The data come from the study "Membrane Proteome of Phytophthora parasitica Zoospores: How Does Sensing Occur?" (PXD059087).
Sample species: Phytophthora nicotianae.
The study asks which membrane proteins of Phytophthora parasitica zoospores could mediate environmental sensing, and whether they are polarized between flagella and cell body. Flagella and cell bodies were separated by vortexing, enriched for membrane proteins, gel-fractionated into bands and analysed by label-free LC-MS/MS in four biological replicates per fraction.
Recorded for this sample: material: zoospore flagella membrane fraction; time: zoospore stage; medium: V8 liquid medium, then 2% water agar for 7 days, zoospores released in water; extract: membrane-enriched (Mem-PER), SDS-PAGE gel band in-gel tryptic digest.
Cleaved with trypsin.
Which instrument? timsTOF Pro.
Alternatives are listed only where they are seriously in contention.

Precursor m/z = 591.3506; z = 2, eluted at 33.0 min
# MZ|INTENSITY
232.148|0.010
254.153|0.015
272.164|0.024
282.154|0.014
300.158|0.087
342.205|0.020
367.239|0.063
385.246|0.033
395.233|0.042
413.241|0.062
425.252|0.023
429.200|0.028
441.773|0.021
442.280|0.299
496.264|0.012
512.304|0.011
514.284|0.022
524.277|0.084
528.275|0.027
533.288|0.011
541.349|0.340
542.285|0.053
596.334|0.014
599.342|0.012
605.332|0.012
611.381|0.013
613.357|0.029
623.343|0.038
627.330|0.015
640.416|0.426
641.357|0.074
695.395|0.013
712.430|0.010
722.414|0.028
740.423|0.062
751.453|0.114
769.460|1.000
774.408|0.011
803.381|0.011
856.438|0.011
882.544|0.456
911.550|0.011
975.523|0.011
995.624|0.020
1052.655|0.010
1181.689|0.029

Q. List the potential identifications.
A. EGLIEVVPLGR
Probability: 0.99

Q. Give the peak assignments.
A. 442.280 y4, 541.349 y5, 640.416 y6, 769.460 y7, 882.544 y8, 441.773 y8++, 995.624 y9, 1052.655 y10, 300.158 b3, 413.241 b4, 542.285 b5, 641.357 b6, 740.423 b7, 425.252 y4-NH3, 751.453 y7-H2O, 395.233 b4-H2O, 524.277 b5-H2O, 623.343 b6-H2O, 722.414 b7-H2O, 272.164 a3, 385.246 a4, 613.357 a6, 712.430 a7, 1181.689 precursor, 342.205 IEV internal, 367.239 VPLG internal

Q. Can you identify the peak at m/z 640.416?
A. That peak, m/z 640.416, is y6: the last 6 residues (VVPLGR), charge 1+.